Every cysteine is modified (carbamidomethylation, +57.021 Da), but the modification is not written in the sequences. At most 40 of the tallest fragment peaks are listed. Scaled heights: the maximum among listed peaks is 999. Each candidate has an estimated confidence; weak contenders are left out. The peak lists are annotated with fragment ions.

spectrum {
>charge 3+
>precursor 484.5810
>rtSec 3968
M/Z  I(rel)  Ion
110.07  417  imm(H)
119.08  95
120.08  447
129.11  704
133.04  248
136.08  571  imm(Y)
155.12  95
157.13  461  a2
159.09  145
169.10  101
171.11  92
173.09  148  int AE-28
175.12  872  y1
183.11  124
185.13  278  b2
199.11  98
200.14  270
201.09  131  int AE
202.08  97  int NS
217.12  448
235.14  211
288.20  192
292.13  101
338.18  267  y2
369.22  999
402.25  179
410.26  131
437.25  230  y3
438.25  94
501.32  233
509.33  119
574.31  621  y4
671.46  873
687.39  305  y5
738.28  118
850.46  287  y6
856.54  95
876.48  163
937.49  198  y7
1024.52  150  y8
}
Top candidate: LAENSSYIHVYR (confidence 99%)
Elemental formula: C65H98N18O20; Theoretical neutral mass: 1450.7205 Da; Matched intensity: 44%; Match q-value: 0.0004

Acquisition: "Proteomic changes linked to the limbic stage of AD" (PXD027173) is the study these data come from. Sample organism: Homo sapiens. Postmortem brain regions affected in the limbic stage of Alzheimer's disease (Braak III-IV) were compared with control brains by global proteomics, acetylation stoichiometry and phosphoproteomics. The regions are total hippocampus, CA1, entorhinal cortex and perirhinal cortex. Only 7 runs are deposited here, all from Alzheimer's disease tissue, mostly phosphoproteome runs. Proteins were cut into peptides with trypsin. Spectra from Q Exactive HF, fragmentation method HCD.